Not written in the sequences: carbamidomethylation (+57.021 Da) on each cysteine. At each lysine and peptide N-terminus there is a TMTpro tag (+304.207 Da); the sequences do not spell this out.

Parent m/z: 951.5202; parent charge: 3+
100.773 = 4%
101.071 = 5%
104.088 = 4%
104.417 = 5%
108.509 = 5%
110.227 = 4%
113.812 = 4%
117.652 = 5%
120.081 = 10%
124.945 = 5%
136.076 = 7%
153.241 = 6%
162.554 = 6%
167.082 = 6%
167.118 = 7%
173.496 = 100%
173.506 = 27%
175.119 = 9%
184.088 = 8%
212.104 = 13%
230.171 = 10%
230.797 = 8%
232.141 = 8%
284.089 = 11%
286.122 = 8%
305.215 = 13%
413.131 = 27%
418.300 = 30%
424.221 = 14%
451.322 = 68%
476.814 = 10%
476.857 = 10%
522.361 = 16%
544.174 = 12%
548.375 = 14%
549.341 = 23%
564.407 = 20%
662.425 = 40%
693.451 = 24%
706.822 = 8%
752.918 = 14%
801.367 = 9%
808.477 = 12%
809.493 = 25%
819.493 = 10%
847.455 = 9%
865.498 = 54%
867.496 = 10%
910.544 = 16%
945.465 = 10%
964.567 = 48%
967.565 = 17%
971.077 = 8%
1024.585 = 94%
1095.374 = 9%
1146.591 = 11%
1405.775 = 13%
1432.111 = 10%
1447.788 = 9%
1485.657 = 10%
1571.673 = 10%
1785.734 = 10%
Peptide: IMLFTGGPPTQGPGMVVGDELK, probability 0.99
Modifications: only the fixed ones
Molecular formula: C116[13C]14H212N26[15N]4O36S2
Monoisotopic mass: 2851.5473 Da
Mass error: -3.0 ppm
Explained intensity: 54%
Bonds covered: 14 of 21
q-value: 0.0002
Protein: Protein transport protein Sec23B (Sec23b, Q9D662)
Position in protein: 288-309
Species: Mus musculus
Order taken from the database: P8-Q11, G12-V16
What each peak is: 101.071 -> immonium Q; 120.081 -> immonium F; 212.104 -> internal GGP; 286.122 -> internal PGM; 305.215 -> tag ion; 418.300 -> b(1); 424.221 -> internal PPTQ; 451.322 -> y(1); 549.341 -> b(2); 564.407 -> y(2); 662.425 -> b(3); 693.451 -> y(3); 808.477 -> y(4); 809.493 -> b(4); 865.498 -> y(5); 910.544 -> b(5); 964.567 -> y(6); 967.565 -> b(6); 1024.585 -> b(7); 1405.775 -> y(11); 1447.788 -> b(11)

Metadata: Sample species: Mus musculus. The sample was digested using trypsin. The instrument in this experiment was Orbitrap Fusion; ions were fragmented by HCD.